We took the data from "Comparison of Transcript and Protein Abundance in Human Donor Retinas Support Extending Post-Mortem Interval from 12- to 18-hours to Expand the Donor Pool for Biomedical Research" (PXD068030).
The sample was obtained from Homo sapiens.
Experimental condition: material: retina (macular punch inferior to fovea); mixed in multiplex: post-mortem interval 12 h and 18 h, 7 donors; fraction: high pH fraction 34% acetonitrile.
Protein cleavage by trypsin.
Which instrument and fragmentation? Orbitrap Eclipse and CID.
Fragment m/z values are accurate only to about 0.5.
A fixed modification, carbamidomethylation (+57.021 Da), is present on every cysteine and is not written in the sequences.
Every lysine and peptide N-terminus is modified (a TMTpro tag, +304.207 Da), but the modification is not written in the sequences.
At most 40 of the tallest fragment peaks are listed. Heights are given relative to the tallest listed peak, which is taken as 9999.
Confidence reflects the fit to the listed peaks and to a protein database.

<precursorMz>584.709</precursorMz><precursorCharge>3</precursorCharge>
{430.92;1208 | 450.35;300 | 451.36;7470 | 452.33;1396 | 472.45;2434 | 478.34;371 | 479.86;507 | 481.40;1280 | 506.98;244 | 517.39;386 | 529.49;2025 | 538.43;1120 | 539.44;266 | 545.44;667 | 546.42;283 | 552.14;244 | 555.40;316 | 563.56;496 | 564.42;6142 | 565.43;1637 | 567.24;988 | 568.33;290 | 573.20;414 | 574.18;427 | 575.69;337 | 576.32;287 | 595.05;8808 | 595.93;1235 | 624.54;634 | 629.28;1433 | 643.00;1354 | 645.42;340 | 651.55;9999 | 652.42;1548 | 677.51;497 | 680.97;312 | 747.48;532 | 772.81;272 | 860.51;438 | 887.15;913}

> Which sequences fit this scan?
LVTELTNLIK
Confidence: 99%

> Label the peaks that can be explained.
651.55  b9²⁺
595.05  b8²⁺
451.36  y1
564.42  y2
472.45  b6-H2O²⁺
529.49  b7-H2O²⁺
565.43  y2 isotope
452.33  y1 isotope
481.40  b6²⁺
430.92  b5²⁺
538.43  b7²⁺
747.48  b4
677.51  y3
860.51  b5
517.39  b2

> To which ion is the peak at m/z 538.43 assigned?
m/z 538.43 is assigned as b7²⁺, that is, the first 7 residues (LVTELTN), charge 2+.